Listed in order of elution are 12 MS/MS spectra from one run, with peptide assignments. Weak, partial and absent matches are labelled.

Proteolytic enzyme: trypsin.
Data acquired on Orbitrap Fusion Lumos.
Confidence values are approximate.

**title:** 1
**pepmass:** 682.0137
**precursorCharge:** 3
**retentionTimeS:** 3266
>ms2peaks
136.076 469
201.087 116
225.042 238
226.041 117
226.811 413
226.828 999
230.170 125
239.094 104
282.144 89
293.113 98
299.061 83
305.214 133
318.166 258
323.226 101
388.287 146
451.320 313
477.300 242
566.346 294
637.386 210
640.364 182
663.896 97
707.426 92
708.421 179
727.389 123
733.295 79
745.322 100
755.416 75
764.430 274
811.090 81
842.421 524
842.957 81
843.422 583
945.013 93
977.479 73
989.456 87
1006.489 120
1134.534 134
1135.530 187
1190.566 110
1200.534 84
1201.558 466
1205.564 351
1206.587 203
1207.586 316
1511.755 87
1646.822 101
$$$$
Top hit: [+304.2071]-TAYSDYEAEAADK[+304.2071] via the M+2 peak
Posterior probability: 0.99
Modifications: a TMTpro tag on the N-terminus and a TMTpro tag on K13
Molecular formula: C77[13C]14H138N16[15N]4O32
Calculated mass: 2041.0137 Da
Intensity explained: 42%
Cleavages seen: 10 of 12
Fragment assignments:
843.422 b5 iso1
842.421 b5
136.076 immonium Y
1205.564 b8
451.320 y1
566.346 y2
477.300 b2
637.386 y3
1135.530 b7 iso1
640.364 b3
708.421 y4
1134.534 b7
305.214 intact tag
727.389 b4

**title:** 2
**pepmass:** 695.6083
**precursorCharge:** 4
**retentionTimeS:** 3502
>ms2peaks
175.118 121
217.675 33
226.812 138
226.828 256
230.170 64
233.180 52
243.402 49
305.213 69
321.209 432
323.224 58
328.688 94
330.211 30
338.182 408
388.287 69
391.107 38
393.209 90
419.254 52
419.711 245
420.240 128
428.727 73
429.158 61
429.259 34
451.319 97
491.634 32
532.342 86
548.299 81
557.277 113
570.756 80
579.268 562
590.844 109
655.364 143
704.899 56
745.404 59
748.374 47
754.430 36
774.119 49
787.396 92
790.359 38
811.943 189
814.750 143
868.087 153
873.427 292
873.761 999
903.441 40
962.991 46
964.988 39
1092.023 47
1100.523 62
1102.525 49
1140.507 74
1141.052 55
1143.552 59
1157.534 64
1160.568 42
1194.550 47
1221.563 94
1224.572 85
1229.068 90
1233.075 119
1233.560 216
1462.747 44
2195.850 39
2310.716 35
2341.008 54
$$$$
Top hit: [+304.2071]-DQAEK[+304.2071]EVVDW[+3.9949]ETRNEYR
Posterior probability: 0.85
Modifications: a TMTpro tag on the N-terminus, a TMTpro tag on K5 and oxidation to kynurenine on W10
Molecular formula: C107[13C]14H189N29[15N]4O41
Calculated mass: 2778.4070 Da
Intensity explained: 36%
Cleavages seen: 11 of 16
Fragment assignments:
579.268 y8^2
338.182 y2
419.711 y6^2
811.943 b9^2
655.364 b6^2
814.750 b15^3
420.240 b1
175.118 y1
590.844 b5^2
787.396 y16^3
548.299 b2
570.756 y8-NH3^2
1140.507 y8-NH3
305.213 intact tag
1157.534 y8
704.899 b7^2
748.374 b4
962.991 b11-NH3^2
754.430 b8^2

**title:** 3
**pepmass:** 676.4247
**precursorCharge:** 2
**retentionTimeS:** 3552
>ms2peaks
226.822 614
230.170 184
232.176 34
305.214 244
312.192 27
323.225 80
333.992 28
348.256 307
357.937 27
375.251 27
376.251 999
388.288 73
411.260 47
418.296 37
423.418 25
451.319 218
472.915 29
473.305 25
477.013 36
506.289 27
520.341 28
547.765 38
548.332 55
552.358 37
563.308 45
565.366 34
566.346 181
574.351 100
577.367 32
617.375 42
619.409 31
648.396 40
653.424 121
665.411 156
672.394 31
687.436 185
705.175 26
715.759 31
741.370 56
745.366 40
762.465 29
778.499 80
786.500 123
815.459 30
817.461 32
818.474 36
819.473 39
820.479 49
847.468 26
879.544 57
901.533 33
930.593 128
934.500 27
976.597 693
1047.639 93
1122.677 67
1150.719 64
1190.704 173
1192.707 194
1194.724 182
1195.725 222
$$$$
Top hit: [+304.2071]-APTLVS[+27.9949]K[+304.2071]
Posterior probability: 0.90
Modifications: a TMTpro tag on the N-terminus, formylation on S6 and a TMTpro tag on K7
Molecular formula: C49[13C]14H108N10[15N]4O17
Calculated mass: 1350.8368 Da
Intensity explained: 52%
Cleavages seen: 6 of 6
Fragment assignments:
376.251 b1
976.597 y6
348.256 a1
305.214 intact tag
451.319 y1
687.436 b4
566.346 y2
665.411 y3
786.500 b5
574.351 b3
778.499 y4
879.544 y5
548.332 y2-H2O
411.260 int. PTLV
901.533 b6
312.192 int. PTL
473.305 b2

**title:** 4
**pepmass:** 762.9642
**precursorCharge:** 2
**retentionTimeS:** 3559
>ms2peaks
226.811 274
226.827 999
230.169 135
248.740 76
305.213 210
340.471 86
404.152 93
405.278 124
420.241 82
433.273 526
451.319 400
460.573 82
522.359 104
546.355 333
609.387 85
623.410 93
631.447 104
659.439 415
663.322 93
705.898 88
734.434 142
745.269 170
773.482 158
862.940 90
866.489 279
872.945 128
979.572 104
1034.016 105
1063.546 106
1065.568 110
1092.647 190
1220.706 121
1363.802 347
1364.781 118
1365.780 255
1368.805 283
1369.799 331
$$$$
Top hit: [+304.2071]-QLINT[+27.9949]TAK[+304.2071]
Posterior probability: 0.80
Alternative assignments: [+304.2071]-QLINTT[+27.9949]AK[+304.2071], probability 0.10
The fragments leave the site open.
Fragment assignments (best match):
433.273 b1
659.439 b3
451.319 y1
546.355 b2
866.489 y5
305.213 intact tag
1092.647 y7
773.482 b4
734.434 y4-H2O
405.278 a1
522.359 y2
979.572 y6
631.447 a3
623.410 y3

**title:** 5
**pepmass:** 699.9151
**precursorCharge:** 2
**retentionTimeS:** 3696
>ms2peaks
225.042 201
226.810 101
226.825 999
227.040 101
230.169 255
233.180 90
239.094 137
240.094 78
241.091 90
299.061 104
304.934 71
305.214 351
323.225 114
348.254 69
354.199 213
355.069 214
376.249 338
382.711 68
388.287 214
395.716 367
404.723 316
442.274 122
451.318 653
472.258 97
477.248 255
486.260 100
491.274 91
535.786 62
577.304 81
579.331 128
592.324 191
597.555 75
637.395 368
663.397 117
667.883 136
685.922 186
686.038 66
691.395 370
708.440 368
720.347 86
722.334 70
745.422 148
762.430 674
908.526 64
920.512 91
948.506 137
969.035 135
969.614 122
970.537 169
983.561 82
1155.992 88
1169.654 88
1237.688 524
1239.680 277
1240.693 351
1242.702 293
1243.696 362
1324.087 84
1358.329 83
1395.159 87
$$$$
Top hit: [+304.2071]-AS[+27.9949]TVAWK[+304.2071]
Posterior probability: 0.85
Modifications: a TMTpro tag on the N-terminus, formylation on S2 and a TMTpro tag on K7
Molecular formula: C52[13C]14H105N11[15N]4O17
Calculated mass: 1397.8164 Da
Intensity explained: 32%
Cleavages seen: 6 of 6
Fragment assignments:
762.430 b5
451.318 y1
691.395 b4
637.395 y2
708.440 y3
305.214 intact tag
376.249 b1
592.324 b3
948.506 b6
663.397 a4
491.274 b2
920.512 a6
348.254 a1

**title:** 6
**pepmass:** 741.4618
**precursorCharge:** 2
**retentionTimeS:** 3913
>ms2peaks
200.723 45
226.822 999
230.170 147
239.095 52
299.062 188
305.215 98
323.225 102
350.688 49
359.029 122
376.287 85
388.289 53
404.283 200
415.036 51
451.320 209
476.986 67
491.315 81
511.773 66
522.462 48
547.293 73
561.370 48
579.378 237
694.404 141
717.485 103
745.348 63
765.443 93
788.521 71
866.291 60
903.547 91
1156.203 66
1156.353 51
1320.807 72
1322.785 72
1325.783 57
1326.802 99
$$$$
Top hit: [+304.2071]-VSLLAN[+0.9840]QK[+304.2071]
Posterior probability: 0.99
Modifications: a TMTpro tag on the N-terminus, deamidation on N6 and a TMTpro tag on K8
Molecular formula: C54[13C]14H118N12[15N]4O19
Calculated mass: 1480.9110 Da
Intensity explained: 36%
Cleavages seen: 6 of 7
Fragment assignments:
579.378 y2
451.320 y1
404.283 b1
694.404 y3
717.485 b4
305.215 intact tag
765.443 y4
903.547 b6
376.287 a1
491.315 b2
788.521 b5
561.370 y2-H2O

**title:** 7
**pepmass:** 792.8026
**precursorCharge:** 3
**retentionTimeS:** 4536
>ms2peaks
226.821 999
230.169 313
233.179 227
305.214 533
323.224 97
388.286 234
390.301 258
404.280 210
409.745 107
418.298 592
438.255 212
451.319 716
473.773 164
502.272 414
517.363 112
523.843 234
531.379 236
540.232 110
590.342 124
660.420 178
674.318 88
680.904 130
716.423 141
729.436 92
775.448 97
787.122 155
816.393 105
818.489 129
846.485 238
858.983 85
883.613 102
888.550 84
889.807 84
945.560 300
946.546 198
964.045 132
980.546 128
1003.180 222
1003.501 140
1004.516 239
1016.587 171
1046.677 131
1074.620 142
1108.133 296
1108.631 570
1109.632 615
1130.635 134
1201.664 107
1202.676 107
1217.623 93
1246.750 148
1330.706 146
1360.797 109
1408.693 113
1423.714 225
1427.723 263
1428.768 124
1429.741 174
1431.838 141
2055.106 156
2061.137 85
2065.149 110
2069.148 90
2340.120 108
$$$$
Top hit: [+304.2071]-LIES[+27.9949]AVANAEYK[+304.2071]K[+304.2071]
Posterior probability: 0.85
Modifications: a TMTpro tag on the N-terminus, formylation on S4, a TMTpro tag on K12 and a TMTpro tag on K13
Molecular formula: C89[13C]21H181N19[15N]6O31
Calculated mass: 2375.3882 Da
Intensity explained: 40%
Cleavages seen: 12 of 12
Fragment assignments:
451.319 y1
418.298 b1
305.214 intact tag
945.560 b6
390.301 a1
846.485 b5
531.379 b2
523.843 y3^2
660.420 b3
1016.587 b7
787.122 precursor-NH3^3
1246.750 y5
1330.706 b10
1431.838 y7
716.423 y7^2
1130.635 b8
1046.677 y3
680.904 y6^2
818.489 a5
1360.797 y6
1202.676 b9 iso1
1201.664 b9
883.613 y2
775.448 b4
858.983 y10^2

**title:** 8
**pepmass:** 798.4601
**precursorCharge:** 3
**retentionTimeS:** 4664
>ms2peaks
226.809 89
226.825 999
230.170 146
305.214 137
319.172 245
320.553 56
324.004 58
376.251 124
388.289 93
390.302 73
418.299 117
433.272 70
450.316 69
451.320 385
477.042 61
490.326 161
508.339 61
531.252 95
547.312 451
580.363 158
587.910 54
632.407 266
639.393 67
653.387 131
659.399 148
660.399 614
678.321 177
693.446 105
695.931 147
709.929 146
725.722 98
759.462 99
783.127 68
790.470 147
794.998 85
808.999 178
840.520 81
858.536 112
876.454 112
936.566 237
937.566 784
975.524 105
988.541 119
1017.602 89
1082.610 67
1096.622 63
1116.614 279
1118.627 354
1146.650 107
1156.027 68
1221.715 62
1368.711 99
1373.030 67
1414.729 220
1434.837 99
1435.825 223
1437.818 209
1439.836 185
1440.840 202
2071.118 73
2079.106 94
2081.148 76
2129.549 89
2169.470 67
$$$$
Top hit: [+304.2071]-IEK[+304.2071]PS[+27.9949]NIVVVFPDSGR
Posterior probability: 0.80
Fragment assignments:
319.172 y3
1414.729 y13
808.999 b9^2
678.321 y6
490.326 b3^2
709.929 b7^2
305.214 intact tag
653.387 b6^2
988.541 y15^2
418.299 b1
858.536 b10^2
876.454 y8
975.524 y9
759.462 b8^2
531.252 y5
390.302 a1

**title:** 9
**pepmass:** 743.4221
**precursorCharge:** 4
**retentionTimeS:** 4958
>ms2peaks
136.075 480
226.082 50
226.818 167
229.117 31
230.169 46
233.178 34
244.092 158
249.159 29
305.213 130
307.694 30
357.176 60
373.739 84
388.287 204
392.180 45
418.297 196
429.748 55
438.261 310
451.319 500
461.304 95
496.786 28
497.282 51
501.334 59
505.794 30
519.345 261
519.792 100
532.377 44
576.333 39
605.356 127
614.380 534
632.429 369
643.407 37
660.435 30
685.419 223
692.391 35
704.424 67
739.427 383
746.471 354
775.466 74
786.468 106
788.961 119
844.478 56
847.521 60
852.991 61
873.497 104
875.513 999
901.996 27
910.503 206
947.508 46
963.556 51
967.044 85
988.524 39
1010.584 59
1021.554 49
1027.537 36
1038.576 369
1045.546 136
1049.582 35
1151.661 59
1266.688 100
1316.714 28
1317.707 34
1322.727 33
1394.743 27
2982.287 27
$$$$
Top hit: [+304.2071]-LTLNEYLDQVK[+304.2071]GDSTAYK[+304.2071]
Posterior probability: 0.99
Modifications: a TMTpro tag on the N-terminus, a TMTpro tag on K11 and a TMTpro tag on K18
Molecular formula: C115[13C]21H219N25[15N]6O41
Calculated mass: 2969.6531 Da
Intensity explained: 83%
Cleavages seen: 17 of 17
Specificity: one end was not made by the enzyme
Fragment assignments:
875.513 b5
614.380 y2
451.319 y1
136.075 immonium Y
739.427 y8^2
632.429 b3
1038.576 b6
746.471 b4
519.345 b2
685.419 y3
910.503 y11^2
418.297 b1
244.092 int. NE
1045.546 y7
305.213 intact tag
605.356 int. K[+304.2071]GD
788.961 y9^2
786.468 y4
873.497 y5
1266.688 b8
967.044 y12^2
775.466 int. DQVK[+304.2071]
704.424 int. VK[+304.2071]GD
852.991 y10^2
357.176 int. LNE
847.521 a5
1151.661 b7
501.334 b2-H2O
1010.584 a6
844.478 y10-NH3^2
963.556 b11^2
226.082 int. NE-H2O
1021.554 b6-NH3
392.180 int. YLD
532.377 int. VK[+304.2071]
988.524 y6
1027.537 y7-H2O
1049.582 b13^2
692.391 int. K[+304.2071]GDS
229.117 int. LD
307.694 y2^2
660.435 int. QVK[+304.2071]
1394.743 b9
901.996 y11-NH3^2

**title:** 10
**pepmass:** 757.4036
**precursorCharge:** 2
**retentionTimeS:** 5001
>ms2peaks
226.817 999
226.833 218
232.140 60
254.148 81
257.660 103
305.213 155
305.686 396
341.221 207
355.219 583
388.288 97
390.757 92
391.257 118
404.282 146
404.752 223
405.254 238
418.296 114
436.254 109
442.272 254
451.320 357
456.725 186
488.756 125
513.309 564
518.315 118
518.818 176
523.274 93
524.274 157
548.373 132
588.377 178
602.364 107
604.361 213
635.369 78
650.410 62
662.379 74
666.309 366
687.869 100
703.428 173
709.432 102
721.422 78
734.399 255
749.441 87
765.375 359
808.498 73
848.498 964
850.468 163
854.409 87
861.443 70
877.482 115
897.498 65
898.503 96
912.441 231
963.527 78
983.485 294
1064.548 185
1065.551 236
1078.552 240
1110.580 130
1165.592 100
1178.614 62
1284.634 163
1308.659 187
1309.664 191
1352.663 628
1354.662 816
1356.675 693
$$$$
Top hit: [+304.2071]-MS[+27.9949]DVFALSVGR
Posterior probability: 0.90
Modifications: a TMTpro tag on the N-terminus and formylation on S2
Molecular formula: C60[13C]7H109N15[15N]2O20S
Calculated mass: 1512.7931 Da
Intensity explained: 26%
Cleavages seen: 7 of 10
Fragment assignments:
848.498 y8
513.309 y5-H2O
666.309 b3
765.375 b4
983.485 b6
1078.552 y10
912.441 b5
305.213 intact tag
436.254 b1
602.364 y6
1165.592 b8-H2O
749.441 y7
963.527 y9
232.140 y2

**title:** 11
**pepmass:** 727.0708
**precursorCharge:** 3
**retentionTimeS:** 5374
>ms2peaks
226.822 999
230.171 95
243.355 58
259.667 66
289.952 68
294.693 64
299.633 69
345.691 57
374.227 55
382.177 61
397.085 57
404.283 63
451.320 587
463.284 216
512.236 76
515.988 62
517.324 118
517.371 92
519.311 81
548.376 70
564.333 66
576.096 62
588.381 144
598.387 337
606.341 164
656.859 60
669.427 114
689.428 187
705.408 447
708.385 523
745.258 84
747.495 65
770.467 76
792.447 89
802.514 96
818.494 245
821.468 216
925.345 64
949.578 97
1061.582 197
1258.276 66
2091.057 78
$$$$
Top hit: [+304.2071]-VDSVLQDISM[+15.9949]TAFK[+304.2071] via the M+1 peak
Posterior probability: 0.99
Modifications: a TMTpro tag on the N-terminus, oxidation on M10 and a TMTpro tag on K14
Molecular formula: C84[13C]14H162N18[15N]4O30S
Calculated mass: 2177.1899 Da
Intensity explained: 36%
Cleavages seen: 10 of 13
Fragment assignments:
451.320 y1
705.408 b4
598.387 y2
818.494 b5
1061.582 b7
606.341 b3
669.427 y3
519.311 b2
770.467 y4
404.283 b1

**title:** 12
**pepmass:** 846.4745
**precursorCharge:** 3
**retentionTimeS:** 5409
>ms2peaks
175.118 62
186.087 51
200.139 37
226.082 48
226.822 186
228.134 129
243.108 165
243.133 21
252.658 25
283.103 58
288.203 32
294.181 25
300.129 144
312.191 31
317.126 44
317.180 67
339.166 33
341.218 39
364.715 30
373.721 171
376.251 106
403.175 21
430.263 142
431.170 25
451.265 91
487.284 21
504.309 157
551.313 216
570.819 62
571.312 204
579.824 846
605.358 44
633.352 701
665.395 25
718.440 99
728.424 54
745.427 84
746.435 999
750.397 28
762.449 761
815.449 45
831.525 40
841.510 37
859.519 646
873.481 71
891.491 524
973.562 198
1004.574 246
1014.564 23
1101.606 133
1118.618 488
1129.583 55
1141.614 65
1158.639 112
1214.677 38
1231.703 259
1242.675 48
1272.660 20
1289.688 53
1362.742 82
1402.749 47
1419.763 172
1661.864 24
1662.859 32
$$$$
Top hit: [+304.2071]-AQELINQGM[+15.9949]LNIEPLTYIR via the M+1 peak
Posterior probability: 0.90
Modifications: a TMTpro tag on the N-terminus and oxidation on M9
Molecular formula: C106[13C]7H187N27[15N]2O34S
Calculated mass: 2535.3691 Da
Intensity explained: 69%
Cleavages seen: 16 of 18
Fragment assignments:
746.435 b4
762.449 y6
633.352 b3
859.519 b5
891.491 y7
1118.618 y9
1231.703 y10
1004.574 y8
973.562 b6
243.108 int. NQ
504.309 b2
300.129 int. NQG
228.134 int. IN
1158.639 b8
376.251 b1
718.440 a4
451.265 y3
745.427 y6-NH3
873.481 y7-H2O
1141.614 b8-NH3
175.118 y1
728.424 b4-H2O
186.087 int. QG
605.358 a3
831.525 a5
341.218 int. LIN
1214.677 y10-NH3
200.139 int. IN-CO
841.510 b5-H2O
288.203 y2
312.191 int. PLT
665.395 y5
294.181 int. PLT-H2O
487.284 b2-NH3
243.133 int. EL